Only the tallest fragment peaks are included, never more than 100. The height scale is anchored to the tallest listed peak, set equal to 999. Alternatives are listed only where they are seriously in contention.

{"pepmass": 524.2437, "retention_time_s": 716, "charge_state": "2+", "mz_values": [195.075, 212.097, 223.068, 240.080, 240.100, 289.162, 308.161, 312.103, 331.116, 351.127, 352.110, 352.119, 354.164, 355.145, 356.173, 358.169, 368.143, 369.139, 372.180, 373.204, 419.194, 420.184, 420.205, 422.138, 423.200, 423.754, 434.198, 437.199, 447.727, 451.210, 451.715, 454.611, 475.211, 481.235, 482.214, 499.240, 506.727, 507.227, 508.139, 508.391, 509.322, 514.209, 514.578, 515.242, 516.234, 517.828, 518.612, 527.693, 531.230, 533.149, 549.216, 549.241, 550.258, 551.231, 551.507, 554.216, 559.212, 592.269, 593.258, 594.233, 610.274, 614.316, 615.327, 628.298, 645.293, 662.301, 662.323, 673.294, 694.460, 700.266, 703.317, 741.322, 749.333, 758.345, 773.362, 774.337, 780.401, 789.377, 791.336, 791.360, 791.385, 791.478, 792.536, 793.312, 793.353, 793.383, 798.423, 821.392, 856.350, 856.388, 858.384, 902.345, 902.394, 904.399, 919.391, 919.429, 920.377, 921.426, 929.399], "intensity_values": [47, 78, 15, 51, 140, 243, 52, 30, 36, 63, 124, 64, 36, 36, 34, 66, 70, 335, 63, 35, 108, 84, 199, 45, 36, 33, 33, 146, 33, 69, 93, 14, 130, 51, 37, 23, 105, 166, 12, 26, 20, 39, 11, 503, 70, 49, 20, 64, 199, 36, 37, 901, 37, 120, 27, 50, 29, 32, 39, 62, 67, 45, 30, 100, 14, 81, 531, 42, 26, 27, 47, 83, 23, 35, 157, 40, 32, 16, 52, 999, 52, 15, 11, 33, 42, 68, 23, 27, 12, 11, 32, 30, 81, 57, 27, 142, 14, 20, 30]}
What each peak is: 289.162 -> y2 +NR, 420.205 -> y3 +M, 549.241 -> y4 +E, 662.323 -> y5 +I, 791.360 -> y6 +E, 919.429 -> y7 +Q, 628.298 -> b5, 531.230 -> y4-H2O, 645.293 -> y5-NH3, 773.362 -> y6-H2O, 774.337 -> y6-NH3, 902.394 -> y7-NH3, 451.210 -> y7-H2O++, 240.100 -> b2-NH3, 369.139 -> b3-NH3, 481.235 -> b4-H2O, 610.274 -> b5-H2O, 741.322 -> b6-H2O, 856.350 -> b7-NH3, 358.169 -> a3, 515.242 -> precursor-H2O++
Best candidate: QQEIEMNR (almost certain)
Chemical formula: C41H70N14O16S | Calculated monoisotopic mass: 1046.4815 Da | Precursor error: -8.2 ppm | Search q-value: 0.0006 | Precursor neutral mass: 1046.473 Da | Order not fixed by the main ion series: N7-R8

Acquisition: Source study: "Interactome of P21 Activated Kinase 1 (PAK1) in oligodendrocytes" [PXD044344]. organism=Rattus norvegicus. Recorded for this sample: material: primary oligodendrocyte culture cells; treatment: anti-PAK1 immunoprecipitation; time: 4 days in vitro; extract: PAK1 immunoprecipitate, in-gel trypsin digest. Protease used: trypsin. The peptides were measured on timsTOF Pro.